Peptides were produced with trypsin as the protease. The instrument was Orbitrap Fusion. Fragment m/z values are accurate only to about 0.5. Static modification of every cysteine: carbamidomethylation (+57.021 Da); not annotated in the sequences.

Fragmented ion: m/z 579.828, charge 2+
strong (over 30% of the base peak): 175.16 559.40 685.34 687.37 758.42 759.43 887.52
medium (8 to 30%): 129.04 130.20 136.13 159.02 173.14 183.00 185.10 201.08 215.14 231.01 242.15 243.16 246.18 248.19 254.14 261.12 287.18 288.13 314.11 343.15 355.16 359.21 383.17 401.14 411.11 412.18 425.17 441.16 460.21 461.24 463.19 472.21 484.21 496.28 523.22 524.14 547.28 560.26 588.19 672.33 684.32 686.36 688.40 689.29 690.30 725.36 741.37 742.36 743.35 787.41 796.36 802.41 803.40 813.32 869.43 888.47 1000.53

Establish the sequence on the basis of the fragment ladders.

Neutral precursor mass: 1157.641 Da, from m/z 579.828 at charge 2+.

Starting from water plus a proton (19.018), the y series reads from the C-terminus:
y1 175.16: +156.14 = R
y2 246.18: +71.02 = A
y3 359.21: +113.03 = L/I
y5 559.40: +200.19 = possibly A + E, or L/I + S, or T + V
y6 687.37: +127.97 = K/Q
y7 758.42: +71.05 = A
y8 887.52: +129.10 = E
y9 1000.53: +113.01 = L/I
Gap from the last y ion to MH+: 158.12 = possibly A + S, or G + T

b ladder, starting at 1.007 for a proton, read from the N-terminus:
b2 159.02: +158.01 = possibly A + S, or G + T
b4 401.14: +242.12 = possibly E + L/I, or K/Q + N
b5 472.21: +71.07 = A

Result: <158.01>LEA(K/Q)<200.19>LAR, incomplete where a mass is shown. Each L may be isoleucine.

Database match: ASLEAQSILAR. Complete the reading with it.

AS accounts for the 158.01 gap (calc. 158.069).
SI accounts for the 200.19 gap (calc. 200.116).
The whole peptide comes to 1157.640 Da, against 1157.641 measured.

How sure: 99%
Ion assignments:
- b2, 159.02
- y1, 175.16
- y2, 246.18
- b3-H2O, 254.14
- y3, 359.21
- b4-H2O, 383.17
- b4, 401.14
- b5, 472.21
- y5, 559.40
- y5 13C, 560.26
- y6, 687.37
- y6 13C, 688.40
- y7, 758.42
- y7 13C, 759.43
- y8, 887.52
- y8 13C, 888.47
- y9, 1000.53